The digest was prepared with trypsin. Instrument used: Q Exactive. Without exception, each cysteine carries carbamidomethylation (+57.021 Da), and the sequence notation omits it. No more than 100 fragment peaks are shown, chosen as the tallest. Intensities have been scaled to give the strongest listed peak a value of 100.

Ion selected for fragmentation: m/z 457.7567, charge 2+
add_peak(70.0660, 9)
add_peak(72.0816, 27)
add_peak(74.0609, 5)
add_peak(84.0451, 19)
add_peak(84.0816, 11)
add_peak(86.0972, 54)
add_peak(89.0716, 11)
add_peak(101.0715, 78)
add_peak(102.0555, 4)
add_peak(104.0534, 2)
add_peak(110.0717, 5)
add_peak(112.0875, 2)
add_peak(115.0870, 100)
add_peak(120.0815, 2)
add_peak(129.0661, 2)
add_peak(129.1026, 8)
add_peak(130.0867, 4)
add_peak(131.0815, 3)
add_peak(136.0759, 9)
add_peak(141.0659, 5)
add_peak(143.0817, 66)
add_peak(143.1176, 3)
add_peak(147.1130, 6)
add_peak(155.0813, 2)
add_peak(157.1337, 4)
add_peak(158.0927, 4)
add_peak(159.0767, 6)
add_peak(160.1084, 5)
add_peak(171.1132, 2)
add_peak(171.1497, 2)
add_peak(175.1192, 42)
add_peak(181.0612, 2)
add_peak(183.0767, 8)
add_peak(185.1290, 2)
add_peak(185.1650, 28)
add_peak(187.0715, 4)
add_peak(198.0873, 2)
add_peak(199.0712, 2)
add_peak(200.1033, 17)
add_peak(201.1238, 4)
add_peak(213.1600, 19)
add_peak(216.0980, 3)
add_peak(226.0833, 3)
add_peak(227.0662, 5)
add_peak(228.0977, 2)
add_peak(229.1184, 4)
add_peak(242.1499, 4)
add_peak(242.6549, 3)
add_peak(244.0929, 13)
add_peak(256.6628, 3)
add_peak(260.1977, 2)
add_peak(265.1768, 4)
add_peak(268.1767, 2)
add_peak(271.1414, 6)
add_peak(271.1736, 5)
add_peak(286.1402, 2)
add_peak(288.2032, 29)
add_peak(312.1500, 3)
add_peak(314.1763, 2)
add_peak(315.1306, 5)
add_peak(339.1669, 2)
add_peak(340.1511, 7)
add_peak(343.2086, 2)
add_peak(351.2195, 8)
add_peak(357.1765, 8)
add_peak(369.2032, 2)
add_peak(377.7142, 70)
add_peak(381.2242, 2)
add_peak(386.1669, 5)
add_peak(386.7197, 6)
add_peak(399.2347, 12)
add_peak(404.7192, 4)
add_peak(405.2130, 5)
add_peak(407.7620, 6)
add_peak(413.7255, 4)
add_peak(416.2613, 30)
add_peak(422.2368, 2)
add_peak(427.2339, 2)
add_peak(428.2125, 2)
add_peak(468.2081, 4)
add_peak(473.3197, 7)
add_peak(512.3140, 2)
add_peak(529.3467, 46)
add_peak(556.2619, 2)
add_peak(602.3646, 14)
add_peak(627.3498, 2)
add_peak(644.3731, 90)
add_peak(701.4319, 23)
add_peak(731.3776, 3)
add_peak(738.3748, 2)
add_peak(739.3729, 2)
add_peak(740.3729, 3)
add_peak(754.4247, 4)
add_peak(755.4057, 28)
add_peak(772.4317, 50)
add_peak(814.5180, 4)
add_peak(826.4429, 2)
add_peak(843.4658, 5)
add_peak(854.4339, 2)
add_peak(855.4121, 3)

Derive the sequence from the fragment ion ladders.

The 2+ precursor at m/z 457.7567 corresponds to a neutral mass of 913.499 Da.

y ladder (C-terminus first), start = water + proton (19.018):
y1 175.1192: +156.1014 = R
y2 288.2032: +113.0840 = L/I
y3 416.2613: +128.0581 = Q
y4 529.3467: +113.0854 = L/I
y5 644.3731: +115.0264 = D
y6 772.4317: +128.0586 = Q
y7 843.4658: +71.0341 = A
From the last y ion to the intact peptide (MH+): 71.04 = A

b series | from N-terminus | start H+ (1.007):
b2 143.0817: +142.0744 = a mass that would fit A + A
b3 271.1414: +128.0597 = Q
b4 386.1669: +115.0255 = D

Assigned peptide AAQDLQLR, theoretical mass 913.498 Da. The mass differences alone cannot distinguish L from I.

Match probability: 99%
Ions assigned: y1 (175.1192); y2 (288.2032); y3 (416.2613); y4 (529.3467); y4^2 (265.1768); y5 (644.3731); y6 (772.4317); y6^2 (386.7197); y7 (843.4658); y7^2 (422.2368); b2 (143.0817); b3 (271.1414); b4 (386.1669); y1-NH3 (158.0927); y2-NH3 (271.1736); y3-NH3 (399.2347); y4-NH3 (512.3140); y4-NH3^2 (256.6628); y5-NH3 (627.3498); y5-NH3^2 (314.1763); y6-H2O (754.4247); y6-NH3 (755.4057); y6-H2O^2 (377.7142); y7-NH3 (826.4429); y7-NH3^2 (413.7255); a2 (115.0870); int(AQ) (200.1033); int(DL-CO) (201.1238); int(QD-CO) (216.0980); int(DL) (229.1184); int(LQ) (242.1499); int(QD) (244.0929); int(AQD) (315.1306); int(QDL) (357.1765); int(AQDL) (428.2125); imm Q-NH3 (84.0451); imm L/I (86.0972); imm Q (101.0715); imm R-NH3 (112.0875)